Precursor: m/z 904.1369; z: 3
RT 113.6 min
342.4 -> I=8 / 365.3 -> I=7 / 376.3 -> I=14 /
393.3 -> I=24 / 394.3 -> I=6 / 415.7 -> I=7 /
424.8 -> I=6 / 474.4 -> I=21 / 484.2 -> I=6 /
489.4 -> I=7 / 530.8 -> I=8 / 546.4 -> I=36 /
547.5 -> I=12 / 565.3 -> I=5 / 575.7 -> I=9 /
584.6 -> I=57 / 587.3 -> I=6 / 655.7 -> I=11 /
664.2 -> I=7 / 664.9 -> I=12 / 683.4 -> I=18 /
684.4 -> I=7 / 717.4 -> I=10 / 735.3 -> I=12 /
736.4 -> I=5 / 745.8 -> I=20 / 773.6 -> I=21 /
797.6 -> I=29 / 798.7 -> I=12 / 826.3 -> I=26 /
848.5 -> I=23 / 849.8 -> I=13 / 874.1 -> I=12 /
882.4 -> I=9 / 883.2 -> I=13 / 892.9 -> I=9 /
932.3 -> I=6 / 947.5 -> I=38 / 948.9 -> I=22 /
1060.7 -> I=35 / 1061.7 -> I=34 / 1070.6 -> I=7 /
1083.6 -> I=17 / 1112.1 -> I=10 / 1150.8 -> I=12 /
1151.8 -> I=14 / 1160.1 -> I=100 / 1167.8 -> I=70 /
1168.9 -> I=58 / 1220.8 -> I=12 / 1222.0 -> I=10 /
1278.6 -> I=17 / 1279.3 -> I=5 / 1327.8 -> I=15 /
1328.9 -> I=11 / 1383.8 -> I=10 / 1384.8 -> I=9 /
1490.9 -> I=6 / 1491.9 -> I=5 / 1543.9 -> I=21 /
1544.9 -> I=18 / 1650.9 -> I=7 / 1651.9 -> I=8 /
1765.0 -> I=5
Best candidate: [+229.1629]-YPGTSLVIC[+57.0215]YC[+57.0215]PC[+57.0215]INHGLK[+229.1629]
How sure: confident, 99%
Modifications: a TMT 6/10/11-plex tag on the N-terminus, carbamidomethylation on C9, carbamidomethylation on C11, carbamidomethylation on C13 and a TMT 6/10/11-plex tag on K19
Monoisotopic mass: 2709.3847 Da
Error: +1.6 ppm
Cleavages seen: 13 of 18
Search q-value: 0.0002
From protein: Pyruvate:ferredoxin oxidoreductase (PAPYR_13313, A0ABQ8U3Y7)
Location: 33-51
Species: Paratrimastix pyriformis
Observed mass: 2709.389 Da
Interpreted peaks:
mz,ion
342.4,y4++
365.3,a1
376.3,y1
393.3,b1
394.3,b1 isotope
424.8,b6++
474.4,b7++
489.4,y2
546.4,y3
547.5,y3 isotope
584.6,y8++
683.4,y4 or b10-H2O++
717.4,b5-H2O
735.3,b5 or y17-H2O+++
745.8,y10++
773.6,y18+++
797.6,y5
798.7,y5 isotope
826.3,y11++
848.5,b6
882.4,y12++
932.3,y13++
947.5,b7
1060.7,b8
1070.6,y7
1167.8,y8
1168.9,y8 isotope
1220.8,b9
1222.0,b9 isotope
1327.8,y9
1328.9,y9 isotope
1383.8,b10
1384.8,b10 isotope
1490.9,y10
1491.9,y10 isotope
1543.9,b11
1544.9,b11 isotope
1650.9,y11
1651.9,y11 isotope

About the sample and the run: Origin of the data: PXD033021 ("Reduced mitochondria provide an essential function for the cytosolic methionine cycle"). Source species: Paratrimastix pyriformis. Conditions of this sample: material: cells; tmt channels: differential centrifugation subcellular fractions (LOPIT). The proteins had been digested by trypsin. Fragmentation by CID; spectra measured on Orbitrap Fusion. MS2 resolution: low (0.5 m/z tolerance).